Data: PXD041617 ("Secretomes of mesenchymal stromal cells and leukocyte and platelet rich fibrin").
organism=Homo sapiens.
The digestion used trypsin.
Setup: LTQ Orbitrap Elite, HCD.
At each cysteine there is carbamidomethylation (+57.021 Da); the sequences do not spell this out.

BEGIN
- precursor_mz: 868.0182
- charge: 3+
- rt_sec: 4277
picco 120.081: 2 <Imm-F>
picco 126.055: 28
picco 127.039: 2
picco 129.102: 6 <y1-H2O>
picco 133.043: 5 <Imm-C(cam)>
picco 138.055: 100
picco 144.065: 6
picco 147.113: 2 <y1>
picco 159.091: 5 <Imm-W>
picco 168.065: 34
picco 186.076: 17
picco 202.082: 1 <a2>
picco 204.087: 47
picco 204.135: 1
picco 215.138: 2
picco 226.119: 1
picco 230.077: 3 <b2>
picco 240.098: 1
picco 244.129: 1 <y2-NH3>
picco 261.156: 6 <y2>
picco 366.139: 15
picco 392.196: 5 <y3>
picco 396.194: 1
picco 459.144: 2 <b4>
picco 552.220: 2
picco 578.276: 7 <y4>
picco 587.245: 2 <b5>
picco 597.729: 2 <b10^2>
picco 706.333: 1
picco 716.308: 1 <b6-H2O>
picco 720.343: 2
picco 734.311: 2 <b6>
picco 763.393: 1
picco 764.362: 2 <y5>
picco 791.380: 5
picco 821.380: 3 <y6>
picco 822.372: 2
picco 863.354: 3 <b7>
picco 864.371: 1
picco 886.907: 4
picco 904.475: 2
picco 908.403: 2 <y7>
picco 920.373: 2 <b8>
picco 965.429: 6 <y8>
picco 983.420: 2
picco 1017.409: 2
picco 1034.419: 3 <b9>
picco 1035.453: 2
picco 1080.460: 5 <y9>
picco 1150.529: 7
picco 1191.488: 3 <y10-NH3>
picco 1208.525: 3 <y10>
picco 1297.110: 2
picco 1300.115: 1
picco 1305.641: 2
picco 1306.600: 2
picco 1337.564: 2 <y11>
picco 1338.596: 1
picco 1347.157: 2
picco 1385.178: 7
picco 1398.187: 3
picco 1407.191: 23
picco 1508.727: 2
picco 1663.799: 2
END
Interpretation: NDNDKFEGNCAEQDGSGWWMNK (very high)
Mods: only the fixed ones; Elemental formula: C108H152N32O40S2; Calculated monoisotopic mass: 2601.0285 Da; Error: +1.6 ppm; Intensity explained: 20%; Bond coverage: 19 of 21; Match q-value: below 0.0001; Taxon: Homo sapiens; Order not fixed by the main ion series: N1-D2, N3-D4